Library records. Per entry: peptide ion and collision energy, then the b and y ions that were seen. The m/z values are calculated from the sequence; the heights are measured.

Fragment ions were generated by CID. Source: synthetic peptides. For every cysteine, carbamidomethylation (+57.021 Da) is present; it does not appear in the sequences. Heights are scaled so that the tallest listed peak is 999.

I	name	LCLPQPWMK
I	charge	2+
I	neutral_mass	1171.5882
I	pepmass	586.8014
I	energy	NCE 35
MZ  norm. int.  Annotation
274.122  310  b2
278.153  12  y2
281.146  5  y4++
345.176  1  y5++
387.206  321  b3
393.702  14  y6++
450.244  35  y7++
464.233  9  y3
484.259  15  b4
530.259  58  y8++
561.285  170  y4
612.317  114  b5
689.344  15  y5
709.370  12  b6
786.397  999  y6
895.449  20  b7
899.481  490  y7
1026.490  55  b8
1059.511  10  y8
END

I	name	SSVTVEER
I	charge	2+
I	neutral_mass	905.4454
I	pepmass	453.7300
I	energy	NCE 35
MZ  norm. int.  Annotation
175.071  257  b2
175.119  257  y1
266.640  20  y4++
274.140  107  b3
304.162  150  y2
317.164  67  y5++
366.698  361  y6++
375.187  234  b4
410.214  179  y7++
433.204  999  y3
474.256  138  b5
532.273  379  y4
603.298  88  b6
633.320  882  y5
732.341  458  b7
732.389  458  y6
819.421  12  y7
END

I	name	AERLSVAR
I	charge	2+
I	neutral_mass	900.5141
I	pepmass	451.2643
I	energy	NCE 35
MZ  norm. int.  Annotation
175.119  624  y1
201.087  161  b2
246.156  54  y2
273.174  37  y5++
279.156  29  b5++
328.690  70  b6++
345.224  164  y3
351.224  999  y6++
357.188  172  b3
364.208  101  b7++
415.746  208  y7++
432.257  582  y4
470.272  68  b4
545.341  387  y5
557.304  95  b5
656.373  228  b6
701.442  121  y6
727.410  598  b7
830.484  1  y7
END